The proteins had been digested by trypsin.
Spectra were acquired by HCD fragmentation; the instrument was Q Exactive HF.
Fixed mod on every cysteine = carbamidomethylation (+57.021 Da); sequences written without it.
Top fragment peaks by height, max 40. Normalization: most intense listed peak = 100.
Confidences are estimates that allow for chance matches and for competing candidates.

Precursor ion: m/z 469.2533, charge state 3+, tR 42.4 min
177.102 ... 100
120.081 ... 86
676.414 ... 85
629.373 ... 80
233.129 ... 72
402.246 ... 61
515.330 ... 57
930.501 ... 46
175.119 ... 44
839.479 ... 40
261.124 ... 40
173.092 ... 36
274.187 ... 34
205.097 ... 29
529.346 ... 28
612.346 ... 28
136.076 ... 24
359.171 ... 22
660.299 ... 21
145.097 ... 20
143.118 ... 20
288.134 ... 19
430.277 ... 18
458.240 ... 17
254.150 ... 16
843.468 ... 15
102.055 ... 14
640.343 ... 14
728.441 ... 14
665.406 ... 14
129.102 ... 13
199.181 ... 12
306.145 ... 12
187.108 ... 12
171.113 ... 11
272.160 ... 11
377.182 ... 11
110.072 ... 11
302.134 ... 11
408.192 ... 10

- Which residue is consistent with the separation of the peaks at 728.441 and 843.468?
  gap=115.027; residue=aspartate (D); residue mass=115.027

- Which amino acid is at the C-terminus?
  Residue: arginine (R).

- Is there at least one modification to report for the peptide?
  Nope.

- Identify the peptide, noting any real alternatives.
  GFTAVSDVNLQVR, probability 99%

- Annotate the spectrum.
  * 120.081 = Imm-F
* 143.118 = AV-CO internal
* 145.097 = TA-CO internal
* 171.113 = AV internal
* 173.092 = TA internal
* 175.119 = y1
* 177.102 = a2
* 187.108 = VS internal
* 205.097 = b2
* 254.150 = TAV-H2O internal
* 272.160 = TAV internal
* 274.187 = y2
* 288.134 = b3-H2O
* 302.134 = VSD internal
* 306.145 = b3
* 359.171 = b4-H2O
* 377.182 = b4
* 402.246 = y3
* 458.240 = b5-H2O
* 515.330 = y4
* 612.346 = y5-NH3
* 629.373 = y5
* 660.299 = b7-H2O
* 728.441 = y6
* 843.468 = y7
* 930.501 = y8

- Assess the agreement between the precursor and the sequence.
  The m/z calculates to 469.2527, so the error is +1.4 ppm.